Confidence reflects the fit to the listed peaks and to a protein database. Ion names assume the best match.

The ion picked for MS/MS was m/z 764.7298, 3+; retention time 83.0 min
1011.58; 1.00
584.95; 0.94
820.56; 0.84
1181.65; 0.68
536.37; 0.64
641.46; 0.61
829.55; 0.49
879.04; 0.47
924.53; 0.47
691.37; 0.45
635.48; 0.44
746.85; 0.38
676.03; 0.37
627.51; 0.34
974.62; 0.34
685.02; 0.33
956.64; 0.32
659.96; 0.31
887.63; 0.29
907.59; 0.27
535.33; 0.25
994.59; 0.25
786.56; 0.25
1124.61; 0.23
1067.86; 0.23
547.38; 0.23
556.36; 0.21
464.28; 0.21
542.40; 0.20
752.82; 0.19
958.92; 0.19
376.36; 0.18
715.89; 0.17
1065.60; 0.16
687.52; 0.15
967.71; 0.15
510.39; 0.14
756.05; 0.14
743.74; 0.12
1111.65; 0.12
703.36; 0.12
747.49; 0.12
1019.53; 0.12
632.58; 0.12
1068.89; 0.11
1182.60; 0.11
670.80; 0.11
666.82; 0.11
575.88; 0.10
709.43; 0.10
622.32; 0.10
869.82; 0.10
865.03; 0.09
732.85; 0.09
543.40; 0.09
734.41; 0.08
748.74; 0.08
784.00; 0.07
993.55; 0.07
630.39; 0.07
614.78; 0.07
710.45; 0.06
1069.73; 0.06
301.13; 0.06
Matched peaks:
mz,ion
376.36,y1
536.37,y2
635.48,y3
924.53,y5
1011.58,y6
1124.61,y7
1181.65,y8
659.96,y9^2
703.36,y10^2
967.71,y16^2
630.39,b4
687.52,b5
786.56,b6
887.63,b7
974.62,b8
1111.65,b9
556.36,b9^2
584.95,b10^2
641.46,b11^2
685.02,b12^2
829.55,b14^2
879.04,b15^2
747.49,y4-NH3
993.55,y6-H2O
956.64,b8-H2O
547.38,b9-H2O^2
575.88,b10-H2O^2
632.58,b11-H2O^2
676.03,b12-H2O^2
756.05,b13-H2O^2
820.56,b14-H2O^2
1182.60,y8+i
What it could be:
- [TMT6plex]-EALSGVTSHGLSC[Carbamidomethyl]EVC[Carbamidomethyl]K[TMT6plex], probability 99%
Modified residues: a TMT 6/10/11-plex tag on the N-terminus, carbamidomethylation on C13, carbamidomethylation on C16 and a TMT 6/10/11-plex tag on K17
Precursor error: +0.9 ppm
Intensity explained: 68%
Bond coverage: 13 of 16
Source protein: Diacylglycerol kinase delta (DGKD, Q16760)
Residues: 182-198
Measured neutral mass: 2291.168 Da
Residues whose order the peaks leave open: A2-S4, C13-E14

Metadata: The sample was taken from Homo sapiens. Sample conditions: run type: fraction series; strain: Jurkat; material: cells; health: T-cell acute lymphoblastic leukemia cell line; time: 4 hours; tmt channels: vehicle (DMSO) x3, ALV1 1 µM, ALV2 1 µM; fraction: 20. Peptides were produced with trypsin as the protease. The fragmentation method was CID, and the measurements were made on Orbitrap Fusion Lumos. Fragment masses are of low resolution, good to about 0.5 m/z.